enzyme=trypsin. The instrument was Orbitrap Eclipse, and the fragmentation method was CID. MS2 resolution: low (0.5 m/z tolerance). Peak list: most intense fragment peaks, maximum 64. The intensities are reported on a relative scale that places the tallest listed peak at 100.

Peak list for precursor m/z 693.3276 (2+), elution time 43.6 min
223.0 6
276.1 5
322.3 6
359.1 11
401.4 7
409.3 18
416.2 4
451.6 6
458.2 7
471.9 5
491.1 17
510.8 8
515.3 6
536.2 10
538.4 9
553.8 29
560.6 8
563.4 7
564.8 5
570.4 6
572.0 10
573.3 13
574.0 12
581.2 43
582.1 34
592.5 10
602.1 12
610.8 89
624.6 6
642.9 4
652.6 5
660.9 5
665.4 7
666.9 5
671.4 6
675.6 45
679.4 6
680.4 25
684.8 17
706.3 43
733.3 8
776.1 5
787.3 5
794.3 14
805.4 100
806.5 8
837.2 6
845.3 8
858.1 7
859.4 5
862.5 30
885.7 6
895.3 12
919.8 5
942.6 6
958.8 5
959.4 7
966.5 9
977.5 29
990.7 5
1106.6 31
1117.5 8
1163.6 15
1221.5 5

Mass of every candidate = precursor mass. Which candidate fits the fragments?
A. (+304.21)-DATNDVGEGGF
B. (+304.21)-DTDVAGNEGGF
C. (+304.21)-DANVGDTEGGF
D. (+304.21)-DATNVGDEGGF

Answer: D
b and y ions matched in the spectrum: 13 for A, 7 for B, 8 for C and 15 for D.

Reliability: 99%
Fragment matches:
- 223.0: y2 +GF
- 409.3: y4 +EG
- 581.2: y6 +GD
- 680.4: y7 +V
- 794.3: y8 +N
- 895.3: y9 +T
- 966.5: y10 +A
- 491.1: b2 +(+304.21)-DA
- 592.5: b3 +T
- 706.3: b4 +N
- 805.4: b5 +V
- 862.5: b6 +G
- 977.5: b7 +D
- 1106.6: b8 +E
- 1163.6: b9 +G
- 563.4: y6-H2O
- 845.3: b6-NH3
- 959.4: b7-H2O
- 806.5: b5 13C